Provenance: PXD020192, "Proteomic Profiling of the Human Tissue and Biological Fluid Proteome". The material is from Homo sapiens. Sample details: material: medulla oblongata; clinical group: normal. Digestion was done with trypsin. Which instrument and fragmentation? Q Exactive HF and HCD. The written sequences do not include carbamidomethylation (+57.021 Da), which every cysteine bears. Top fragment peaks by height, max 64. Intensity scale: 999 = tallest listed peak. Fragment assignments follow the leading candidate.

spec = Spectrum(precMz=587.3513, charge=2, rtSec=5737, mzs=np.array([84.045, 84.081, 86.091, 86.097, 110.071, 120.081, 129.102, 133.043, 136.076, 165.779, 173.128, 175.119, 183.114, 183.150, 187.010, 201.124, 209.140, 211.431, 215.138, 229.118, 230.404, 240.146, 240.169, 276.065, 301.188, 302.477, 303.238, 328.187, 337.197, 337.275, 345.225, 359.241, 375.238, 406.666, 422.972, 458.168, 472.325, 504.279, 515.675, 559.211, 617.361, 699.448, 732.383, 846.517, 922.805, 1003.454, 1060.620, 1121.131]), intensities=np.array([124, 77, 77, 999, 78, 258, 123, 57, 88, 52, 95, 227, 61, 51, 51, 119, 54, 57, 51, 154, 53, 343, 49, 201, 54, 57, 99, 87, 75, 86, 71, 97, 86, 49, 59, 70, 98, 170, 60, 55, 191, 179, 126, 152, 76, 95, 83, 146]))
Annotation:
175.119	y1
359.241	y3
472.325	y4
699.448	y6
846.517	y7
1060.620	y9
229.118	b2
328.187	b3
201.124	a2
86.097	Imm-L/I
120.081	Imm-F
Shortlist:
- LDVFNIILAR: confident
Precursor mass error: -3.1 ppm | Intensity explained: 42% | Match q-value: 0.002 | Protein match: Intermembrane lipid transfer protein VPS13C (VPS13C, Q709C8) | Protein positions: 436-445 | Organism: Homo sapiens | Observed mass: 1172.688 Da | Cleavage: one end was not made by the enzyme | Order not fixed by the main ion series: N5-I6, L8-A9